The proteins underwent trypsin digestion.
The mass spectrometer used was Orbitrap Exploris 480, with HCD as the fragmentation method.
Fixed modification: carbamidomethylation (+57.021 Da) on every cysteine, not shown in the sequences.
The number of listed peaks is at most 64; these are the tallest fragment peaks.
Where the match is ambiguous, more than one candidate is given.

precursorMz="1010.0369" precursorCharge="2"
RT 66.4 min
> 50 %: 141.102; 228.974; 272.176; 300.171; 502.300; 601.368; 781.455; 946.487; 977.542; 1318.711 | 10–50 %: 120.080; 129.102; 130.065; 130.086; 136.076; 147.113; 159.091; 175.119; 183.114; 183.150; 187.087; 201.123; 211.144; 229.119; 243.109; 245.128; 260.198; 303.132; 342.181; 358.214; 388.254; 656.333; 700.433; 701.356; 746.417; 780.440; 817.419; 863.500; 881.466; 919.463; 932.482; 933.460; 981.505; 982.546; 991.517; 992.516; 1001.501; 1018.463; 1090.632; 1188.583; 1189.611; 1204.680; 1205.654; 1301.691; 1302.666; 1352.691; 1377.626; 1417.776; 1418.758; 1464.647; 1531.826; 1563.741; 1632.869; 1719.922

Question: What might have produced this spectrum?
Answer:
* LWSTNVNNLNYVVNQIK 99%

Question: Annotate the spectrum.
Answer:
m/z 129.102: y1-H2O
m/z 130.086: y1-NH3
m/z 136.076: Y immonium
m/z 147.113: y1
m/z 159.091: W immonium
m/z 243.109: internal NQ
m/z 260.198: y2
m/z 272.176: a2
m/z 300.171: b2
m/z 303.132: internal STN
m/z 388.254: y3
m/z 502.300: y4
m/z 601.368: y5
m/z 700.433: y6
m/z 701.356: b6
m/z 863.500: y7
m/z 977.542: y8
m/z 1090.632: y9
m/z 1204.680: y10
m/z 1301.691: y11-NH3
m/z 1318.711: y11
m/z 1417.776: y12
m/z 1531.826: y13
m/z 1632.869: y14
m/z 1719.922: y15